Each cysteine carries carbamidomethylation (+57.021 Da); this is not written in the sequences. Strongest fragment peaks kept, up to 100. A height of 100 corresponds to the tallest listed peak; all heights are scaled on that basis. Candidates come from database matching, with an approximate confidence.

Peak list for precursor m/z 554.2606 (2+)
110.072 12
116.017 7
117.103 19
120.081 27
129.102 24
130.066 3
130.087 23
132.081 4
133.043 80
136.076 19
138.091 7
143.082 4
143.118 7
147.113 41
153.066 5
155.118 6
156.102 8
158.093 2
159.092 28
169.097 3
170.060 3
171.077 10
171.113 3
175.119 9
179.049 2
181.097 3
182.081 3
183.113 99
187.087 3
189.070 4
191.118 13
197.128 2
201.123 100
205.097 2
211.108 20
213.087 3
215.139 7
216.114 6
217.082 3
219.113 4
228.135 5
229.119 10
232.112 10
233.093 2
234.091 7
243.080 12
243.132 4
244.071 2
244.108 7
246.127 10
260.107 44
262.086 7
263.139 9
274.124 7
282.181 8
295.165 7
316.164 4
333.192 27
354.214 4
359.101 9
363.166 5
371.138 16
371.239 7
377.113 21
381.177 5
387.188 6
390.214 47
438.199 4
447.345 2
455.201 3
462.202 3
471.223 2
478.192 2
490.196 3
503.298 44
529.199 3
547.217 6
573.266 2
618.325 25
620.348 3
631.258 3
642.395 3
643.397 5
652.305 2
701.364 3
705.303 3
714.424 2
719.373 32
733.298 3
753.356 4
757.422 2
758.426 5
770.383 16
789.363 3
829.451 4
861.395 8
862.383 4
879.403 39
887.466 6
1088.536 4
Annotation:
129.102,y(1)-H2O+
130.087,y(1)-NH3+
133.043,imm. C(cam)
143.118,int LG-CO
147.113,y(1)+
159.092,imm. W
171.113,int LG
201.123,a(2)+
211.108,b(2)-H2O+
216.114,int GW-CO
217.082,int TD
229.119,b(2)+
232.112,int VC-CO
234.091,int CT-CO
244.108,int GW
260.107,int VC
262.086,int CT
316.164,y(2)-NH3+
333.192,y(2)+
359.101,int CTD-H2O
371.138,b(3)-H2O+
377.113,int CTD
387.188,int TDLG
390.214,y(3)+
462.202,a(4)+
490.196,b(4)+
503.298,y(4)+
618.325,y(5)+
701.364,y(6)-H2O+
719.373,y(6)+
861.395,y(7)-H2O+
862.383,y(7)-NH3+
879.403,y(7)+
Interpretation: EVCTDLGWK
Estimated confidence: near certain
Modifications: only the fixed ones
Chemical formula: C48H74N12O16S
Intensity explained: 60%
Bond coverage: 7 of 8
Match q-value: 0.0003
Precursor neutral mass: 1106.507 Da
Stretches of unproven order: E1-V2

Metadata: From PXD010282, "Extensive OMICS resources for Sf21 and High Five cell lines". Organisms in this study: Spodoptera frugiperda and Trichoplusia ni. Conditions of this sample: strain: Sf21; material: cells; extract: tryptic peptides, high pH reversed-phase prefractionated; method: MaxQuant Andromeda peak list, HCD FTMS. Enzymatic digestion was performed using trypsin. The software merged each recognised isotope cluster into one peak at charge 1.